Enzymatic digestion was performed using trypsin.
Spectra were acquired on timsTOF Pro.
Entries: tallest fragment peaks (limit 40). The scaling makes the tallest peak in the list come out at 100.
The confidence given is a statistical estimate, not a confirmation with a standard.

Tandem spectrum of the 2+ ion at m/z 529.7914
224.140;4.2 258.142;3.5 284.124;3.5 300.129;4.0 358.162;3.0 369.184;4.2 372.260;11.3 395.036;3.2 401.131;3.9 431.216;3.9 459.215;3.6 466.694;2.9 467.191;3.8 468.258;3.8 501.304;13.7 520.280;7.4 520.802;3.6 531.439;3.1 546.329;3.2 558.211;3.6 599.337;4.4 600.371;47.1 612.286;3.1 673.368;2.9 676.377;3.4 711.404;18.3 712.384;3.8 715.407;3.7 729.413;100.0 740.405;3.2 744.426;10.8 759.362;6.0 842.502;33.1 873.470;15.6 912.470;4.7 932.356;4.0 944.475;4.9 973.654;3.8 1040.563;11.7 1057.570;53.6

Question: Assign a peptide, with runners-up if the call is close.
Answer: DTLEVEKPK
Confidence in the match: 99%

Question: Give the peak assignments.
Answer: 372.260 [y3]; 501.304 [y4]; 600.371 [y5]; 729.413 [y6]; 842.502 [y7]; 459.215 [b4]; 912.470 [b8]; 711.404 [y6-H2O]; 712.384 [y6-NH3]; 431.216 [a4]; 358.162 [int EVE]

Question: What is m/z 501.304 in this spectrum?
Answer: For m/z 501.304, the assignment is y4: the last 4 residues (EKPK), charge 1+.